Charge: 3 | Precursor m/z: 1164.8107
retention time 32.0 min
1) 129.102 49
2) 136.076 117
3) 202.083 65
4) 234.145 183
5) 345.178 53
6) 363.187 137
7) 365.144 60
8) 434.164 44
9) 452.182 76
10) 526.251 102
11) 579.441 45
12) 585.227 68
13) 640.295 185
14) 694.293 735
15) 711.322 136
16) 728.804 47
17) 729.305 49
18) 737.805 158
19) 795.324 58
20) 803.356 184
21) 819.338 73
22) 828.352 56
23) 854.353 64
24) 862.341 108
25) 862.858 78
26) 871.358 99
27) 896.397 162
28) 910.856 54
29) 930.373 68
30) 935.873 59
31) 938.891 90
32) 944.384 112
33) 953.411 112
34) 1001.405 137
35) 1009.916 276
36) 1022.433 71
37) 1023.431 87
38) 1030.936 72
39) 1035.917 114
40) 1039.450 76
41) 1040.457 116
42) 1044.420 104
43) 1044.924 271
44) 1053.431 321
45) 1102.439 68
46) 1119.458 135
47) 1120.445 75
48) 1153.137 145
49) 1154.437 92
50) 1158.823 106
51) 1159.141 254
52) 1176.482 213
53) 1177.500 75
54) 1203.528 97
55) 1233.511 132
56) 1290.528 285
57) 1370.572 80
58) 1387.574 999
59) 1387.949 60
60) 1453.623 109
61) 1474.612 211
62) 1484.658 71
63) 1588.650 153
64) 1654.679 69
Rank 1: (pyro)-QKGYNHGQGSYSYSNSYNSPGGGGGSDYNYESK (confidence 0.99)
Chemical formula: C149H202N42O57; From protein: Interleukin enhancer-binding factor 3 (ILF3, Q12906); Location: 774-806; Taxon: Homo sapiens
Peak annotations: 129.102 y1-H2O; 136.076 imm Y; 202.083 int. SN; 234.145 y2; 345.178 y3-H2O; 363.187 y3; 365.144 int. YSN; 526.251 y4; 640.295 y5; 694.293 y14²⁺; 711.322 b6; 728.804 y15-H2O²⁺; 729.305 y15-NH3²⁺; 737.805 y15²⁺; 803.356 y6; 819.338 b15-NH3²⁺; 862.858 b16-NH3²⁺; 871.358 b16²⁺; 896.397 b8; 910.856 y18-H2O²⁺; 944.384 b17-NH3²⁺; 953.411 b9; 1001.405 b18-NH3²⁺; 1009.916 b18²⁺; 1022.433 b10-H2O; 1023.431 b10-NH3; 1040.457 b10; 1044.420 y9-H2O; 1044.924 b19-NH3²⁺; 1053.431 b19²⁺; 1102.439 y10-NH3; 1119.458 y10; 1158.823 prec-H2O³⁺; 1159.141 prec-NH3³⁺; 1176.482 y11; 1203.528 b11; 1233.511 y12; 1290.528 b12; 1387.574 y14; 1453.623 b13; 1474.612 y15; 1588.650 y16; 1654.679 b15

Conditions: Taxon: Homo sapiens. Sample details: strain: IM-9; material: cells; genotype: overexpression of HA-PTTG1; treatment: anti-HA immunoprecipitation (bait HA-PTTG1); extract: anti-HA agarose immunoprecipitate, SDS-PAGE gel bands. Proteolysis was carried out with trypsin. Measured on LTQ Orbitrap (HCD).